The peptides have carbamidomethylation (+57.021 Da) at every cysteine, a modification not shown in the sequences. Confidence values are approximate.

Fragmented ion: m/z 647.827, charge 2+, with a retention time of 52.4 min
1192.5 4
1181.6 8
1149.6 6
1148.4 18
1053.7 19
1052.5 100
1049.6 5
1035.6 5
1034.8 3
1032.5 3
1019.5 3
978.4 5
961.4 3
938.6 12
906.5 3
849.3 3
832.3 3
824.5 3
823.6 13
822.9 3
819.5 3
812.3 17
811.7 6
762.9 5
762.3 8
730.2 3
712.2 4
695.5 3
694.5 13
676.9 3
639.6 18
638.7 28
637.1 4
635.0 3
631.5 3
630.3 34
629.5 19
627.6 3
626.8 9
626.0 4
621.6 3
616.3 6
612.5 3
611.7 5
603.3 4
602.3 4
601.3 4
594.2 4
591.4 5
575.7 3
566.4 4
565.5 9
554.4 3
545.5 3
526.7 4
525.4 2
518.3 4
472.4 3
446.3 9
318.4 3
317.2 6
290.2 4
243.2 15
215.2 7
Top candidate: IENDEELEAVK(+6)
Conf.: very strong
Close rivals: none
Modified residues: a heavy SILAC label on K11 | Monoisotopic mass: 1293.6396 Da | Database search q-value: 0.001 | Protein's organism: Saccharomyces cerevisiae
Interpreted peaks: 565.5 [y5], 694.5 [y6], 823.6 [y7], 938.6 [y8], 1052.5 [y9], 1181.6 [y10], 591.4 [y10++], 243.2 [b2], 472.4 [b4], 601.3 [b5], 1035.6 [y9-NH3], 215.2 [a2], 638.7 [parent-H2O++], 566.4 [y5 13C], 695.5 [y6 13C], 824.5 [y7 13C], 1053.7 [y9 13C]

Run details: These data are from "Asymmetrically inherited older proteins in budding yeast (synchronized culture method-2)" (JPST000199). The sample under study is from Saccharomyces cerevisiae. Conditions of this sample: run type: fraction series; material: mother cells; time: one synchronized cell cycle from virgin G1 cells; fraction: 2. Digestion was done with trypsin. Instrument | LTQ Orbitrap. Fragment m/z values are accurate only to about 0.5.